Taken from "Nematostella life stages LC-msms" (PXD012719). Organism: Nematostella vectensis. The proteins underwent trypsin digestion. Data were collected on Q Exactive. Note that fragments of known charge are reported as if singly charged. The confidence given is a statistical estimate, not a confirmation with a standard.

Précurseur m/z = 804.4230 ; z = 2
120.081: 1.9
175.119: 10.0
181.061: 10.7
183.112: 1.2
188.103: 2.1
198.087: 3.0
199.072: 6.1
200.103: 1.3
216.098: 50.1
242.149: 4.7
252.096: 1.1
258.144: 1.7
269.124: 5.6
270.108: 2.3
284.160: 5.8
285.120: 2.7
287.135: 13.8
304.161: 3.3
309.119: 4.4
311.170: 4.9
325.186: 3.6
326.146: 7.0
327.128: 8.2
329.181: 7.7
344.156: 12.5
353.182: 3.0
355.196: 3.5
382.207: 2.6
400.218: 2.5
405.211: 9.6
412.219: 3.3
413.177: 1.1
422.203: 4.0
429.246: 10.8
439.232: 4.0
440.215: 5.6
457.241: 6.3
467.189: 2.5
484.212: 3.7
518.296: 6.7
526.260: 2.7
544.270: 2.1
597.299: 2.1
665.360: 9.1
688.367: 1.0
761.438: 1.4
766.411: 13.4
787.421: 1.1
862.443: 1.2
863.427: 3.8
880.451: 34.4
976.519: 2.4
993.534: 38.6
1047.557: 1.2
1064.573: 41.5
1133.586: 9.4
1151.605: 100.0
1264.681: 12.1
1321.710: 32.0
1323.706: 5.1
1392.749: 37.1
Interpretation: SQAGLSALNTFLTER
Probability: 0.99
PTMs: none
Calculated monoisotopic mass: 1606.8315 Da
Backbone bonds with an ion: 13 of 14
Protein: Elongation factor 1 beta central acidic region eukaryote domain-containing protein (NEMVEDRAFT_v1g173281, A7SQR0)
Location: 8-22
Precursor neutral mass: 1606.831 Da
Residues whose order the peaks leave open: S1-Q2
Annotation:
120.081 → imm F
175.119 → y1
188.103 → a2
198.087 → b2-18
199.072 → b2-17
200.103 → internal QA
216.098 → b2
242.149 → internal AGL
258.144 → internal GLS
269.124 → b3-18
270.108 → b3-17
287.135 → b3
304.161 → y2
311.170 → internal LNT-18
326.146 → b4-18
327.128 → b4-17
329.181 → internal LNT
344.156 → b4
400.218 → internal ALNT
405.211 → y3
429.246 → a5
439.232 → b5-18
440.215 → b5-17
457.241 → b5
518.296 → y4
526.260 → b6-18
544.270 → b6
597.299 → b7-18
665.360 → y5
688.367 → y13-17^2+
766.411 → y6
862.443 → y7-18
863.427 → y7-17
880.451 → y7
976.519 → y8-17
993.534 → y8
1064.573 → y9
1133.586 → y10-18
1151.605 → y10
1264.681 → y11
1321.710 → y12
1392.749 → y13